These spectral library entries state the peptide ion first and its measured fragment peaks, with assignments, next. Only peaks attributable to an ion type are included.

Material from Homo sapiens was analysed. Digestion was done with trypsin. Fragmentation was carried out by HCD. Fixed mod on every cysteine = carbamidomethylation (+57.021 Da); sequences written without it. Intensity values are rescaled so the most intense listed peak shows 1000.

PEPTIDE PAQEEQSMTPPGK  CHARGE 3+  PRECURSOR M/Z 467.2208
127.086   11 internal-PG-CO,
129.102   89 y1-H2O,
130.086   32 y1-NH3,
141.102   37 a2,
147.112   33 y1,
155.081   20 internal-PG,
169.097   75 b2,
171.112   91 internal-TP-CO,
186.123   26 y2-H2O,
191.084   26 internal-SM-CO,
199.107   68 internal-TP,
199.624   71 y4(2+),
200.103   30 internal-AQ,
204.134   77 y2,
219.079   17 internal-SM,
240.097   31 internal-QE-H2O,
250.146   21 y5(2+),
252.133   27 internal-PPG,
258.107   24 internal-QE,
283.176   26 y3-H2O,
297.155   216 b3,
301.186   355 y3,
380.229   85 y4-H2O,
398.239   1000 y4,
411.191   70 y11(3+),
426.197   258 b4,
481.277   68 y5-H2O,
499.285   348 y5,
537.231   33 b5-H2O,
555.238   173 b5,
612.311   24 y6-H2O,
630.327   96 y6,
683.302   77 b6,
717.358   148 y7,
752.321   74 b7-H2O,
770.332   113 b7
P(correct): 99%

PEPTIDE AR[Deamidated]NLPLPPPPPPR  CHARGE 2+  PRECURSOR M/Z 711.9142
158.092   27 y1-NH3,
175.119   91 y1,
183.149   60 internal-LP-CO,
200.139   74 internal-NL-CO,
211.119   39 b2-H2O,
211.144   77 internal-LP,
212.103   126 b2-NH3,
228.134   83 internal-NL,
229.130   233 b2,
325.185   25 b6-NH3(2+),
326.146   309 b3-NH3,
343.172   469 b3,
369.223   32 y3,
379.221   214 y7(2+),
385.218   24 internal-R[Deamidated]NL,
428.259   63 a4,
439.225   95 b4-NH3,
456.257   204 b4,
536.282   35 b5-NH3,
546.299   29 y5-NH3,
563.332   135 y5,
649.366   47 b6-NH3,
660.385   110 y6,
666.392   26 b6,
740.410   45 y7-NH3,
757.434   779 y7,
870.522   45 y8,
967.572   1000 y9,
1194.702   83 y11
P(correct): 95%